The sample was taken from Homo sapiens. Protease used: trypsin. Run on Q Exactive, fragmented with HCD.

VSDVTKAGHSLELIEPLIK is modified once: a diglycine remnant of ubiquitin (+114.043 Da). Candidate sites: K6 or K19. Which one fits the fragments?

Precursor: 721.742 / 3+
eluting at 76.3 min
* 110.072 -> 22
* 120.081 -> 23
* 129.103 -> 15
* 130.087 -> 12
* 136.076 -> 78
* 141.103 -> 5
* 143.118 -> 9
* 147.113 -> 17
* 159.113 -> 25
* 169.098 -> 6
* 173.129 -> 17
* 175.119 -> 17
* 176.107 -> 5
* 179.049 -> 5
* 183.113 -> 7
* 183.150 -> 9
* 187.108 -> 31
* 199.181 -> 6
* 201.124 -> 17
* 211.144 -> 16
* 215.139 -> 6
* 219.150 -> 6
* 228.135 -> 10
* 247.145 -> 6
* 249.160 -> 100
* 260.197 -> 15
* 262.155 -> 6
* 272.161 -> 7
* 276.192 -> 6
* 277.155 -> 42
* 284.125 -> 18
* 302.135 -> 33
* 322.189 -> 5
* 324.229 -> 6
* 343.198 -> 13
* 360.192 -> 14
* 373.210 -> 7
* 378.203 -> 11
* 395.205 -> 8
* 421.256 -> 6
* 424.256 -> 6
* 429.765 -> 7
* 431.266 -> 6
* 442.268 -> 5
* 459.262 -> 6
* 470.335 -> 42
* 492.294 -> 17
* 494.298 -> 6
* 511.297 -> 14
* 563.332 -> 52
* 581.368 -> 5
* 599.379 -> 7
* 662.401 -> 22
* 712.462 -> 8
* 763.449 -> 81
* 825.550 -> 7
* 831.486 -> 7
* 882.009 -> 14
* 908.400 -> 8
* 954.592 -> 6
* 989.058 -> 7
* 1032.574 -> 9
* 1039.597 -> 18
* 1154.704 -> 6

The modification is located at K6, i.e. VSDVTK[GG]AGHSLELIEPLIK. When tested against y1+ at 147.113, y2+ at 260.197 and y4+ at 470.335, the placement at K6 holds and the placement at K19 does not.

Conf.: 99%
Fragment matches:
mz,ion
147.11,y1+
260.20,y2+
470.34,y4+
599.38,y5+
712.46,y6+
825.55,y7+
954.59,y8+
1154.70,y10+
831.49,y14++
882.01,y15++
989.06,y17++
1032.57,y18++
187.11,b2+
302.14,b3+
129.10,y1-H2O+
130.09,y1-NH3+
581.37,y5-H2O+
169.10,b2-H2O+
284.13,b3-H2O+
159.11,a2+
324.23,internal PLI
395.21,internal GHSL
110.07,Imm-H